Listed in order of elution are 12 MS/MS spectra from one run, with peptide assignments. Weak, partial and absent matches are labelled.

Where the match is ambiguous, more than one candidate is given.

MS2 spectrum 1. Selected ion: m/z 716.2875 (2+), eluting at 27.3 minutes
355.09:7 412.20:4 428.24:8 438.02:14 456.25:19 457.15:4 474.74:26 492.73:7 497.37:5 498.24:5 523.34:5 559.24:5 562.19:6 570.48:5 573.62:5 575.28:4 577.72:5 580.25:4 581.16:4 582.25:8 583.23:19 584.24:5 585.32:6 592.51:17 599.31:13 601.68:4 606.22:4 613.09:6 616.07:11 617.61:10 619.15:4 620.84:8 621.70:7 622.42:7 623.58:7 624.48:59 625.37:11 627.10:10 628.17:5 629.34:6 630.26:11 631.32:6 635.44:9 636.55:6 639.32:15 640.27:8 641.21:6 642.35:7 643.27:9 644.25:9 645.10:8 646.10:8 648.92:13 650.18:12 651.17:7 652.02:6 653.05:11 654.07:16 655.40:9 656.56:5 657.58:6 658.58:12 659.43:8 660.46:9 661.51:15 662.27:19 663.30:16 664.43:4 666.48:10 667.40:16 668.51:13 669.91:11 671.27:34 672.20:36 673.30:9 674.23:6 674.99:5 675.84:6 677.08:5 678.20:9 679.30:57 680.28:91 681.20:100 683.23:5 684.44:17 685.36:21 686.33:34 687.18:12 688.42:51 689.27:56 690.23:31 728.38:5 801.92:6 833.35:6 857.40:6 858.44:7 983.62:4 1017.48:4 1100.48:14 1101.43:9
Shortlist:
* AIM(ox)Y(ph)EETTYSK (99%)
Matched peaks:
498.24,y4
575.28,b4
582.25,y5-NH3
599.31,y5
624.48,y9^2
681.20,y10^2
728.38,y6
833.35,b6
857.40,y7
1017.48,b8-H2O
1100.48,y8
1101.43,y8+i

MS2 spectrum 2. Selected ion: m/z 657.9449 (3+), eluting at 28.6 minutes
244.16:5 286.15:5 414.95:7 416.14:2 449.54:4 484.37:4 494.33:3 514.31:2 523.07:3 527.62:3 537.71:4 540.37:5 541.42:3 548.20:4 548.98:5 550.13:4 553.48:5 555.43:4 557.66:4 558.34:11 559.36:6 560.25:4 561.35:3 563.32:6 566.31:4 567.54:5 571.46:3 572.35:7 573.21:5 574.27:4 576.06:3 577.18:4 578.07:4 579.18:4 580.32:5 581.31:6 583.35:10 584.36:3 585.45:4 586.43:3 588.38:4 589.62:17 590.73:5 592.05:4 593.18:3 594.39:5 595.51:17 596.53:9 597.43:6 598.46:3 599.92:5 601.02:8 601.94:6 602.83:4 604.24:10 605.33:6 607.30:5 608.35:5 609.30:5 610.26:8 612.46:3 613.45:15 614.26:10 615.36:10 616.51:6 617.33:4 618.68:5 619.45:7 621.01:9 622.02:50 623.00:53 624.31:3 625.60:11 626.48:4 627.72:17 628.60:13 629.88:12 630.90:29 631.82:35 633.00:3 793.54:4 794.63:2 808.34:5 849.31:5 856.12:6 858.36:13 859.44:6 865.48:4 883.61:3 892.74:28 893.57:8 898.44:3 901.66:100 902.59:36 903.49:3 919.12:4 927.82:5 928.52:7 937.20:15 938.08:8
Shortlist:
* VASETHSEGSEY(ph)EELPK (99%)
Matched peaks:
244.16,y2
615.36,y5
622.02,y10-H2O^2
630.90,y10^2
858.36,y6
859.44,y6+i
898.44,b9
901.66,y15^2
937.20,y16^2

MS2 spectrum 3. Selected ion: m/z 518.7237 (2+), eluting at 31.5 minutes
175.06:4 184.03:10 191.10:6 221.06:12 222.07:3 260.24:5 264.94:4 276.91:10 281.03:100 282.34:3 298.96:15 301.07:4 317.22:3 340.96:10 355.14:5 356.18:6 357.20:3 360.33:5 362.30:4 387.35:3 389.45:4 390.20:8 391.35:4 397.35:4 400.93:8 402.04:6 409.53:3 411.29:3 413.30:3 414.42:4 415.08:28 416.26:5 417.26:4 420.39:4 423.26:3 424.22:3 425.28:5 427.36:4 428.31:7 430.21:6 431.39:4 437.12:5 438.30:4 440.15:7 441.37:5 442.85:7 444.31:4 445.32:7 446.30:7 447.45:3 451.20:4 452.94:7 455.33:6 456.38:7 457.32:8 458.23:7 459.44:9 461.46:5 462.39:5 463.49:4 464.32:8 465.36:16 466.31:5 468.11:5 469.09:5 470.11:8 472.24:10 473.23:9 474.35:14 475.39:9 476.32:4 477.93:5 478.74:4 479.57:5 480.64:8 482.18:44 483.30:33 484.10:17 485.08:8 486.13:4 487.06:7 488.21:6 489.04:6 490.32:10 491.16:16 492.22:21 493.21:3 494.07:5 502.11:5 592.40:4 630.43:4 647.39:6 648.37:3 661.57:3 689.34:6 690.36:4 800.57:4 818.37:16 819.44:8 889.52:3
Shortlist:
* FAEY(ph)GEIK (90%)
Matched peaks:
191.10,a2
260.24,y2
689.34,y5
818.37,y6
819.44,y6+i

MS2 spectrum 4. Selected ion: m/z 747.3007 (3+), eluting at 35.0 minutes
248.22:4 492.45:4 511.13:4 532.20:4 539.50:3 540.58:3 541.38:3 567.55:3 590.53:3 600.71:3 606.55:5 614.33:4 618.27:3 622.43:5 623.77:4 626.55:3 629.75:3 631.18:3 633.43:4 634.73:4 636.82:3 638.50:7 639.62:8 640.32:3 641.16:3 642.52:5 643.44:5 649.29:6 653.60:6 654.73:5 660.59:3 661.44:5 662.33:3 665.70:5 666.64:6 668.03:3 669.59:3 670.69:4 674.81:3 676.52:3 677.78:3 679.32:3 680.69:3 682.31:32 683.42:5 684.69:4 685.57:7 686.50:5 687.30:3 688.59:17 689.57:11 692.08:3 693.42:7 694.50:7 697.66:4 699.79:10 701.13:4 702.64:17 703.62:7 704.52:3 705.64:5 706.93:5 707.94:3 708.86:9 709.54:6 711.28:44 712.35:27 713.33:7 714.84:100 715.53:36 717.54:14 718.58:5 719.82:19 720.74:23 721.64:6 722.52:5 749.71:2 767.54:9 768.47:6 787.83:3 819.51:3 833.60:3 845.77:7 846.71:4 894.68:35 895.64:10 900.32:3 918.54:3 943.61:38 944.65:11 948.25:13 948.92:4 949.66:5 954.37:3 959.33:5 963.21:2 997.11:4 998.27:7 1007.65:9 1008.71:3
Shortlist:
* LLKPGEEPS(ph)EY(ph)TDEEDTK (55%)
* LLKPGEEPS(ph)EYT(ph)DEEDTK (20%)
* LLKPGEEPSEY(ph)T(ph)DEEDTK (15%)
* LLKPGEEPS(ph)EYTDEEDT(ph)K (5%)
The doubt is over which residue is modified.
Matched peaks (first sequence):
248.22,y2
638.50,b6
639.62,y10-H3PO4^2 or y16-H3PO4^3
688.59,y10^2 or y11-H3PO4^2
702.64,b11^2
714.84,precursor-H3PO4^3
767.54,b7
768.47,b7+i
894.68,y14^2 or y15-H3PO4^2
943.61,y15^2
948.25,b16-H3PO4^2
1007.65,y16^2

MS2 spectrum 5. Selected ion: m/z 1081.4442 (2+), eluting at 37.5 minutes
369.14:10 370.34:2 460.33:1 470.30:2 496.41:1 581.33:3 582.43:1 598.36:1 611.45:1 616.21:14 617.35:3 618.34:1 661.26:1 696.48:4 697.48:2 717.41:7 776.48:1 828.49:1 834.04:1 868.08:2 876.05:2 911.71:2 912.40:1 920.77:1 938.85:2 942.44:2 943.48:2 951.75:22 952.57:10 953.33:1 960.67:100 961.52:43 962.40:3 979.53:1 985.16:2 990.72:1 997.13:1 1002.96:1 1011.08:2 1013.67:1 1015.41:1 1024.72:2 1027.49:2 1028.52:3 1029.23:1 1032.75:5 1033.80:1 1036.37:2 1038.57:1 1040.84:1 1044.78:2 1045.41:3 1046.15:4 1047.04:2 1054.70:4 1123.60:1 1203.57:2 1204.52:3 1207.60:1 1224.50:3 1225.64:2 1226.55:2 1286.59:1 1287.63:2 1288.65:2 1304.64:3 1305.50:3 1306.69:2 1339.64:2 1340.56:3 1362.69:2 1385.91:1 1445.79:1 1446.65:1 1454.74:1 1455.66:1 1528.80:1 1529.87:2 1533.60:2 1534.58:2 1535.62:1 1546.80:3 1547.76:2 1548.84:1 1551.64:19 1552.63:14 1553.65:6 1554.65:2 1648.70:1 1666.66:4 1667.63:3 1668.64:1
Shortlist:
* IEPGVDPDDTYNETPY(ph)EK (99%)
Matched peaks:
369.14,a4
616.21,y4
617.35,y4+i
717.41,y5
943.48,y7-NH3
951.75,y16-H2O^2
960.67,y16^2
1224.50,y9
1225.64,y9+i
1339.64,y10
1533.60,y12-H2O
1546.80,b14
1547.76,b14+i
1551.64,y12
1552.63,y12+i
1666.66,y13
1667.63,y13+i

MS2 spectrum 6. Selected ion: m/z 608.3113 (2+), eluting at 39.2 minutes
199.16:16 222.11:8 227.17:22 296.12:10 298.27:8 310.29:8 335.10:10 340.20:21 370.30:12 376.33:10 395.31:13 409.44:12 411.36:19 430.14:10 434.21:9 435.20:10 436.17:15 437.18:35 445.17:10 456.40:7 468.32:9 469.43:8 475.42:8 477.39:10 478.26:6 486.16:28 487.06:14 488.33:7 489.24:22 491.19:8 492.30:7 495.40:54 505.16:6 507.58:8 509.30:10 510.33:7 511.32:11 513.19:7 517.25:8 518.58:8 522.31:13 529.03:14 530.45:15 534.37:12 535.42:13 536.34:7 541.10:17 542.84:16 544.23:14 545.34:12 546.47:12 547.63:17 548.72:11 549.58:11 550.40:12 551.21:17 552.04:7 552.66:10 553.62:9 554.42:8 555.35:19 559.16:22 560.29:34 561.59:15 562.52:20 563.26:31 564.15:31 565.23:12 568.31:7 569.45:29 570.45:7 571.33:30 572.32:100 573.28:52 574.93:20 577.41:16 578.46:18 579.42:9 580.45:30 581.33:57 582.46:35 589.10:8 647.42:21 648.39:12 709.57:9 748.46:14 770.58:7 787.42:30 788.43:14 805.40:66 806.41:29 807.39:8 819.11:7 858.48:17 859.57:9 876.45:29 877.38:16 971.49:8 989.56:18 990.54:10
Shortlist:
* LIIAGTSAY(ph)AR (95%)
Matched peaks:
199.16,a2
227.17,b2
340.20,b3
411.36,b4
468.32,b5
489.24,y3
495.40,y9^2
560.29,y4
569.45,b6
570.45,b6+i
647.42,y5
748.46,y6
805.40,y7
806.41,y7+i
876.45,y8
877.38,y8+i
971.49,y9-H2O
989.56,y9
990.54,y9+i

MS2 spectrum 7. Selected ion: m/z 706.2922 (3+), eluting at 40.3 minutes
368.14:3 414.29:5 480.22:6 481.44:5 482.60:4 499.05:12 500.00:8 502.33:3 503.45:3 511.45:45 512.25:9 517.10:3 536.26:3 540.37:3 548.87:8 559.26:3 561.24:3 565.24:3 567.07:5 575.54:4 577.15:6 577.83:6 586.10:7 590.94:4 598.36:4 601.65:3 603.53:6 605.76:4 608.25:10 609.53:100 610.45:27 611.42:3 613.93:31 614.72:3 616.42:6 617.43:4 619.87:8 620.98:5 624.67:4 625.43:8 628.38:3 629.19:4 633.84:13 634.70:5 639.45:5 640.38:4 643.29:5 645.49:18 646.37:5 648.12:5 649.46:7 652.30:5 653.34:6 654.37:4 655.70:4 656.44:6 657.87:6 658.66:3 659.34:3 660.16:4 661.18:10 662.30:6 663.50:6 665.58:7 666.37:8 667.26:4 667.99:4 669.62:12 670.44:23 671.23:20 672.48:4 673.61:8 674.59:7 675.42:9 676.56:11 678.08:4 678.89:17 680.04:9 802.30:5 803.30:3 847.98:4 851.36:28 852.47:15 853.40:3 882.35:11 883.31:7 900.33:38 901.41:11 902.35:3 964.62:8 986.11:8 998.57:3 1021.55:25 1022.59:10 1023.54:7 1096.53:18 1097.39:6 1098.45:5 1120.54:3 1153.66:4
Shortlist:
* RSDSAS(ph)SEPVGIY(ph)QGFEK (45%)
* RSDS(ph)ASSEPVGIY(ph)QGFEK (25%)
* RS(ph)DSASSEPVGIY(ph)QGFEK (20%)
* RSDSASS(ph)EPVGIY(ph)QGFEK (5%)
The doubt is over which residue is modified.
Matched peaks (first sequence):
480.22,y4
511.45,y8^2
548.87,b10^2
608.25,y5
609.53,y10^2
633.84,b12^2
666.37,b6-H2O
802.30,b8-H3PO4
803.30,b8-H3PO4+i
851.36,y6
852.47,y6+i
882.35,b8-H2O
900.33,b8
901.41,b8+i
964.62,y7
998.57,b10-H3PO4
1021.55,y8
1022.59,y8+i
1096.53,b10
1097.39,b10+i
1120.54,y9

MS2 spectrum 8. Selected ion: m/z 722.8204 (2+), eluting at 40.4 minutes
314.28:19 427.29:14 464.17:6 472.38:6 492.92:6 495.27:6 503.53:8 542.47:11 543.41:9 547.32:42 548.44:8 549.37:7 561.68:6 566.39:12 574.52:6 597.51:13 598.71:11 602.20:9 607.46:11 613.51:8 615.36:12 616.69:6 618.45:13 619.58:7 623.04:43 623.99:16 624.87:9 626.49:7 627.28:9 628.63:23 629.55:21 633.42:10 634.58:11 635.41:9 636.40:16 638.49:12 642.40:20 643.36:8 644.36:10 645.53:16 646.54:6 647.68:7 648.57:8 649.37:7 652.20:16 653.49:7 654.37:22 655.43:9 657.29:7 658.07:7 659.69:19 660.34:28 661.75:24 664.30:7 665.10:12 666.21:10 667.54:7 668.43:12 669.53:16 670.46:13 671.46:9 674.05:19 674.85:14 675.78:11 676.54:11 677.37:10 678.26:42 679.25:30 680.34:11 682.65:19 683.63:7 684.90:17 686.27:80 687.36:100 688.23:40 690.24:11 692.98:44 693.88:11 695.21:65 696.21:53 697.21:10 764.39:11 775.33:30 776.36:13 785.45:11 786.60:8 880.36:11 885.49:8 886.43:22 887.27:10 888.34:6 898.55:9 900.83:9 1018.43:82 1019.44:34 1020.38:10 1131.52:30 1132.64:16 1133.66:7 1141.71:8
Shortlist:
* AEIIDQDLY(ph)ER (99%)
Matched peaks:
314.28,b3
427.29,b4
547.32,y3
548.44,y3+i
566.39,y8^2
623.04,y9^2
642.40,a6 or y4-H2O
653.49,b6-NH3
660.34,y4
687.36,y10^2
775.33,y5
776.36,y5+i
785.45,b7
885.49,y6-H2O
886.43,y6-NH3
887.27,y6-NH3+i
898.55,b8
1018.43,y7
1019.44,y7+i
1131.52,y8
1132.64,y8+i

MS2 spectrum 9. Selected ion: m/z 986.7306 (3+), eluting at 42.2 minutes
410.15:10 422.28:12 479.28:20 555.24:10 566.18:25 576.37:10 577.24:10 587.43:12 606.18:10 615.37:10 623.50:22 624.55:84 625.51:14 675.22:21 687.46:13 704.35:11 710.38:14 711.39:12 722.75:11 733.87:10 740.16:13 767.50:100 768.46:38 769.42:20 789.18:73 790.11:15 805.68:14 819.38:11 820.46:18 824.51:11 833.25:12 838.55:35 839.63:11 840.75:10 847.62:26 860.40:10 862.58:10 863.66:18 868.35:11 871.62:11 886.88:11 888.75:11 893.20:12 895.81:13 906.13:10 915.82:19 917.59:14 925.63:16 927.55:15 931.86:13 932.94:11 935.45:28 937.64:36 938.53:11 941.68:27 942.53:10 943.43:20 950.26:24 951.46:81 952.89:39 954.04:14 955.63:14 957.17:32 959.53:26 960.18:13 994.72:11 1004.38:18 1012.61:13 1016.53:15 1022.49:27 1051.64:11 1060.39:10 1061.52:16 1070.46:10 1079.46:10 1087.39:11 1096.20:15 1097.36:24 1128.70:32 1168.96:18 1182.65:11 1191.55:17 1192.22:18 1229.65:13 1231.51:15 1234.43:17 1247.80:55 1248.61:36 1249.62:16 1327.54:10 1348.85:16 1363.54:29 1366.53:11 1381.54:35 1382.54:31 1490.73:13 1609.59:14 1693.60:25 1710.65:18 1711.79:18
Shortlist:
* SSSSNLGADDGY[+79.9663]M[+15.9949]PMTPGAALAGSGSGSC[+58.0055]R (90%)
Matched peaks:
576.37,b6
615.37,b7-H2O
624.55,y6
625.51,y6+i
687.46,b8-NH3
704.35,b8
789.18,y17^2
805.68,b15^2
819.38,b9
952.89,y10
954.04,y10+i
1070.46,y21^2
1096.20,b22^2
1192.22,y24^2
1234.43,b12
1363.54,b13-H2O
1381.54,b13
1382.54,b13+i
1609.59,b15
1710.65,b16
1711.79,b16+i

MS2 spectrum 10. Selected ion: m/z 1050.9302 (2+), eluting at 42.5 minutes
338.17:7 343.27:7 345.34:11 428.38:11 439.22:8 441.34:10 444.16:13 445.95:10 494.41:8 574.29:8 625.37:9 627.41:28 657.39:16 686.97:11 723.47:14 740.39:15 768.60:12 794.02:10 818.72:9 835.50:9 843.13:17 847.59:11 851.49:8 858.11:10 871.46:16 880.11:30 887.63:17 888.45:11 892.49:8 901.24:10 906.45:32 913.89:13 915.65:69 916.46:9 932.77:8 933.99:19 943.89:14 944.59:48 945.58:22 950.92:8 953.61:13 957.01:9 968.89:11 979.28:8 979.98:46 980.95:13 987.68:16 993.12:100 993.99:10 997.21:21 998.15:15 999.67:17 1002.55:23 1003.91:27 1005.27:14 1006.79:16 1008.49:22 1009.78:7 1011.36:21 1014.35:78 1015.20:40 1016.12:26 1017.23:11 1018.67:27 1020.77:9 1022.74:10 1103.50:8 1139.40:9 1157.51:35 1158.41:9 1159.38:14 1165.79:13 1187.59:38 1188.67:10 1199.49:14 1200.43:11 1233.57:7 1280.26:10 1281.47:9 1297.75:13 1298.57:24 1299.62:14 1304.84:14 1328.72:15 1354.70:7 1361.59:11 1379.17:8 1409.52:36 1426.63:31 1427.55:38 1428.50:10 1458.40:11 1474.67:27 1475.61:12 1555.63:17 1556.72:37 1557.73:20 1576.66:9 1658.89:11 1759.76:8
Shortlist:
* AAEAGGAEEQY(ph)GFLTT(ph)PTK (70%)
* AAEAGGAEEQY(ph)GFLT(ph)TPTK (25%)
The doubt is over which residue is modified.
Matched peaks (first sequence):
343.27,b4
345.34,y3
428.38,y4-H3PO4
439.22,b6-H2O
627.41,y5
657.39,b8
723.47,y6-NH3
740.39,y6
851.49,y14^2
880.11,y15^2
887.63,y7
888.45,y7+i
906.45,y16-H2O^2
915.65,y16^2
944.59,y8
945.58,y8+i
979.98,y17^2
1139.40,b11-H2O
1157.51,b11
1158.41,b11+i
1187.59,y9
1188.67,y9+i
1298.57,y10-NH3
1299.62,y10-NH3+i
1361.59,b13
1474.67,b14
1475.61,b14+i
1556.72,y12-NH3

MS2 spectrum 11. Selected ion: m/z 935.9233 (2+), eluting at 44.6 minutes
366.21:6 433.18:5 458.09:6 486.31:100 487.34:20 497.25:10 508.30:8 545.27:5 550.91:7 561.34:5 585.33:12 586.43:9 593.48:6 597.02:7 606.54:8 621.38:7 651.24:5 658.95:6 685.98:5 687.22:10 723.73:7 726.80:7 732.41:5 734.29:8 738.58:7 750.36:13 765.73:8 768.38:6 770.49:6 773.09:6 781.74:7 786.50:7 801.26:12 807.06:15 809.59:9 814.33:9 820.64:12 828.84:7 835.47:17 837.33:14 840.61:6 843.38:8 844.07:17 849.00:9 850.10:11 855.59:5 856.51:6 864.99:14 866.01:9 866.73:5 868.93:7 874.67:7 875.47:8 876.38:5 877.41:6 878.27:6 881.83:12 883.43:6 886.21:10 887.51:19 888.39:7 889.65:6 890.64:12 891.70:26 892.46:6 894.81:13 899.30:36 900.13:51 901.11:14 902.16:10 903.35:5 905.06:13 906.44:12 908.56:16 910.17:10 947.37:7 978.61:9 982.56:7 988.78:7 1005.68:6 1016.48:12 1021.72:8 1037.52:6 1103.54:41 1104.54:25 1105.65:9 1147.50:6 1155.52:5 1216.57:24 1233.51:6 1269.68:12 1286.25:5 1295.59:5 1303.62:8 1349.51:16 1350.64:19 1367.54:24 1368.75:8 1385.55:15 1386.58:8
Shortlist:
* TTYDSSLSSY(ph)TVPLEK (70%)
* TTYDSSLSS(ph)YTVPLEK (25%)
The doubt is over which residue is modified.
Matched peaks (first sequence):
366.21,b3
486.31,y4
487.34,y4+i
585.33,y5
750.36,b7-H2O
768.38,b7
837.33,b8-H2O
1016.48,y8
1103.54,y9
1104.54,y9+i
1216.57,y10
1303.62,y11
1367.54,b12-H2O
1385.55,b12
1386.58,b12+i

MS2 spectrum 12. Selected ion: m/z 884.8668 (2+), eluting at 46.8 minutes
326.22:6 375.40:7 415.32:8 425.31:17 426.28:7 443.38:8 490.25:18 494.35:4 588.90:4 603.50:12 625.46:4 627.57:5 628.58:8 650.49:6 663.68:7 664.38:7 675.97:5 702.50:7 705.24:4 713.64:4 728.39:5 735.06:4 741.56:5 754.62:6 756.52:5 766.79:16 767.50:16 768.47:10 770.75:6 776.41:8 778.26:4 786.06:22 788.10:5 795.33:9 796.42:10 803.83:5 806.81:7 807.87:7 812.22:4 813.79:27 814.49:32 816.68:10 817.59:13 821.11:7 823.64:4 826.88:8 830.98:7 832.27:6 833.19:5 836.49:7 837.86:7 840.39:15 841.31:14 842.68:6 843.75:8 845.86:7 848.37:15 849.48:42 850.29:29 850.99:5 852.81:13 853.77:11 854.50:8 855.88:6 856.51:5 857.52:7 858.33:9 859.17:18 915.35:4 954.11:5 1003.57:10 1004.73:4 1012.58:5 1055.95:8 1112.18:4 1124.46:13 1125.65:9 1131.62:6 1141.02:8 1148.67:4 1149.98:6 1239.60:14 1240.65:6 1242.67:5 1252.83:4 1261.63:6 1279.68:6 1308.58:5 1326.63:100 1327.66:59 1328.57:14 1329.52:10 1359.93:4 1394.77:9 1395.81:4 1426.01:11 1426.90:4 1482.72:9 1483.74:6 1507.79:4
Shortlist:
* AAGSGVSDY(ph)DYLDLDK (95%)
Matched peaks:
326.22,b5-H2O
375.40,y3
415.32,a6
425.31,b6-H2O
443.38,b6
490.25,y4
603.50,y5
849.48,y15^2
1003.57,b10
1004.73,b10+i
1124.46,y8
1125.65,y8+i
1239.60,y9
1240.65,y9+i
1261.63,b12-H2O
1279.68,b12
1308.58,y10-H2O
1326.63,y10
1327.66,y10+i
1394.77,b13
1395.81,b13+i
1482.72,y12
1483.74,y12+i
1507.79,b14

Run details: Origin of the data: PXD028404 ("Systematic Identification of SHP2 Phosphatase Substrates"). Organism(s): Homo sapiens. Recorded for this sample: strain: HEK293 SHP2 knockout; material: cells; genotype: SHP2 C459S/D425A substrate-trapping mutant; treatment: EGF; extract: global, PT66 phosphotyrosine antibody and PolyMAC enrichment. Digestion enzyme: trypsin. Instrument = LTQ Orbitrap Velos; fragmentation = CID. Fragment tolerance: 0.5 m/z.